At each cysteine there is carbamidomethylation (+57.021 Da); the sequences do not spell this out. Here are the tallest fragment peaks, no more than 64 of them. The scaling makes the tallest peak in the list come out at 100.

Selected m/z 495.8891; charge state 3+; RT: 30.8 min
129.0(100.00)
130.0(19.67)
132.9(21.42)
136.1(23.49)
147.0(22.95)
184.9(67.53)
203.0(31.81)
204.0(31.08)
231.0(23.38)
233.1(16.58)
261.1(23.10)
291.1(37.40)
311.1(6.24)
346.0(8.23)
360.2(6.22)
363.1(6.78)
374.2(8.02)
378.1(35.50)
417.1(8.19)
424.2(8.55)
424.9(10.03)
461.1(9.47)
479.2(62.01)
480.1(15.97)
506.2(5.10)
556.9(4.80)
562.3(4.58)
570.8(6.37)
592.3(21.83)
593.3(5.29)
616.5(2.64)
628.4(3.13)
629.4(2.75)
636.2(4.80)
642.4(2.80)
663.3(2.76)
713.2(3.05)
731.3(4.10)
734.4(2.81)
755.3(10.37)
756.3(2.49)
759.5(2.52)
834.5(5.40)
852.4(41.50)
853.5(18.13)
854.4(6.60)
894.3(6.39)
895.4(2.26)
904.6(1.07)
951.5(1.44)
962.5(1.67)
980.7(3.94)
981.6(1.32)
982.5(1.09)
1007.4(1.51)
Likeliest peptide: DDDCKPYITSSGK
How sure: 0.99
Not ruled out: n/a
PTMs: only the fixed ones
Formula: C61H96N16O25S
Calculated mass: 1484.6453 Da
Share of listed intensity explained: 68%
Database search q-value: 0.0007
Taxon: Danio rerio
Observed mass: 1484.645 Da
Cleavage: one end was not made by the enzyme
Order not fixed by the main ion series: none
Fragment ions:
129.0	y1-H2O+
136.1	immonium Y
147.0	y1+
203.0	a2+
204.0	y2+
231.0	b2+
291.1	y3+
346.0	b3+
360.2	y4-H2O+
378.1	y4+
461.1	y5-H2O+
479.2	y5+
480.1	y5+ M+1
506.2	b4+
570.8	y10++
592.3	y6+
593.3	y6+ M+1
628.4	y11++
713.2	b6-H2O+
731.3	b6+
755.3	y7+
756.3	y7+ M+1
852.4	y8+
853.5	y8+ M+1
894.3	b7+
895.4	b7+ M+1
1007.4	b8+

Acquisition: The sample analysed here came from Danio rerio. Digestion protease: trypsin. Instrument: LTQ Orbitrap, HCD. Fragment tolerance: 0.5 m/z.